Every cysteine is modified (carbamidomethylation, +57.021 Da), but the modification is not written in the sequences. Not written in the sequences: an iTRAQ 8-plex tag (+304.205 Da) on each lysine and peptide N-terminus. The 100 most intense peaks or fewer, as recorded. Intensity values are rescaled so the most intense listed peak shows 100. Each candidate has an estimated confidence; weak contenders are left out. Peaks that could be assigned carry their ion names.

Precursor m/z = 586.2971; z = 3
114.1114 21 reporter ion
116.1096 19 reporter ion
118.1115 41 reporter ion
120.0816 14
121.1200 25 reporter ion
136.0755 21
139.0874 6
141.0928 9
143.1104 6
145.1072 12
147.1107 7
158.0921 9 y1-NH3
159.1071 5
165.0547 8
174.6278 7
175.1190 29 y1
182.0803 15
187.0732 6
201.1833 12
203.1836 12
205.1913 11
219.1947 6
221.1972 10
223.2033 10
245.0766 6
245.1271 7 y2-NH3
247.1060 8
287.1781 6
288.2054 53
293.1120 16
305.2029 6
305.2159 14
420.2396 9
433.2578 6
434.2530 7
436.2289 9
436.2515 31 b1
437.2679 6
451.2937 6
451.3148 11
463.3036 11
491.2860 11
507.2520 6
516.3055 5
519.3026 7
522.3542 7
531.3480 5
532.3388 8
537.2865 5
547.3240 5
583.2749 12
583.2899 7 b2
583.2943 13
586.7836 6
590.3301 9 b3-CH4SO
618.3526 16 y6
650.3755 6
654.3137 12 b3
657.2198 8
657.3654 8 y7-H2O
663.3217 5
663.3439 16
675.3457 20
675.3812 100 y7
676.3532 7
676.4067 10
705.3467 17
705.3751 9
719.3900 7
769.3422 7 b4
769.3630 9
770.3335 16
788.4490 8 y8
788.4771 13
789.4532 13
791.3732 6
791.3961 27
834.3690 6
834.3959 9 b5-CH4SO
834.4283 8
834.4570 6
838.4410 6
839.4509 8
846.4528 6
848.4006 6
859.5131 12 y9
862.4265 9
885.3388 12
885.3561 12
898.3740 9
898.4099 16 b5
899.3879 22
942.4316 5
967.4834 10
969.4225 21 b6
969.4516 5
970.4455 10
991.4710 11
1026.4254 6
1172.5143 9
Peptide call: MM[+15.9949]ADEALGSGLVSR 95%
Calculated mass: 1755.8802 Da | Precursor mass error: -6.1 ppm | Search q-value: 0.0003 | Source protein: Enoyl-CoA hydratase 1 (ECH1, A0ABI8AAK7) | Location: 224-237 | Protein's organism: Felis catus | Neutral mass: 1755.869 Da

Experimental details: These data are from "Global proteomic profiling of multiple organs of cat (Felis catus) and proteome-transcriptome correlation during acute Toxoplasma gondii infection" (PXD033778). Sample species: Felis catus. Conditions of this sample: time: 7 days post-infection. The protein sample was treated with trypsin for digestion. Instrument for these spectra: TripleTOF 5600.